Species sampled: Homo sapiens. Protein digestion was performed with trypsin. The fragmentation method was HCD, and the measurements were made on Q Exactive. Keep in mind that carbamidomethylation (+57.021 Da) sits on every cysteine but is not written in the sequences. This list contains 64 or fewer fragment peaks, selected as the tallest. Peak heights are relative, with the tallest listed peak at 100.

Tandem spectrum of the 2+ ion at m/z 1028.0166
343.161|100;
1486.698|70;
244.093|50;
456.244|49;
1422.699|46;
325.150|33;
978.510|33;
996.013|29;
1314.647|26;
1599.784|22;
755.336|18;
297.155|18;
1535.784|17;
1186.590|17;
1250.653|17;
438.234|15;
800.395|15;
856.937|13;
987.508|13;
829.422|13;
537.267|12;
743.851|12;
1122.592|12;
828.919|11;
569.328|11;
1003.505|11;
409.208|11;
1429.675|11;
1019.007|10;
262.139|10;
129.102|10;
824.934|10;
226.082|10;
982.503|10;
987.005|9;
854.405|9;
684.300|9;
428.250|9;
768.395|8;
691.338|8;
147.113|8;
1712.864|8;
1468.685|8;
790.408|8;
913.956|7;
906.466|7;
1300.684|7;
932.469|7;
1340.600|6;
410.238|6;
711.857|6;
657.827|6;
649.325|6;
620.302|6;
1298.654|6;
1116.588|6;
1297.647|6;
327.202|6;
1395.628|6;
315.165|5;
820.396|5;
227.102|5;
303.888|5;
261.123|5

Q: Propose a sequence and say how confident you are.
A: ENVLIGDGAGFKVAM[Oxidation]GAFDK, very high

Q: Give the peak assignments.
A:
mz,ion
343.16,b3
1486.70,y15
244.09,b2
456.24,b4
1422.70,y15-CH4SO
325.15,b3-H2O
996.01,prec-CH4SO^2
1314.65,y13
1599.78,y16
755.34,y7
1535.78,y16-CH4SO
1186.59,y11
1250.65,y13-CH4SO
438.23,b4-H2O
800.40,y16^2
856.94,y17^2
537.27,y5
743.85,y15^2
1122.59,y11-CH4SO
569.33,b5
409.21,y3
1429.68,y14
1019.01,prec-H2O^2
262.14,y2
129.10,y1-H2O
824.93,y17-CH4SO^2
226.08,b2-H2O
982.50,y9
854.41,y8
684.30,y6
428.25,a4
768.40,y16-CH4SO^2
691.34,y7-CH4SO
147.11,y1
1712.86,y17
1468.69,y15-H2O
790.41,y8-CH4SO
906.47,y18^2
1300.68,b13
711.86,y15-CH4SO^2
657.83,y13^2
620.30,y6-CH4SO
327.20,int NVL
315.17,a3

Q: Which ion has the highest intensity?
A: That's b3 at m/z 343.161, in other words the first 3 residues (ENV), charge 1+.

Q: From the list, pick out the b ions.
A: b2, b3, b4, b5 and b13.

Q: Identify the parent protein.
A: Medium-chain specific acyl-CoA dehydrogenase, mitochondrial (ACADM, P11310), residues 260 to 279.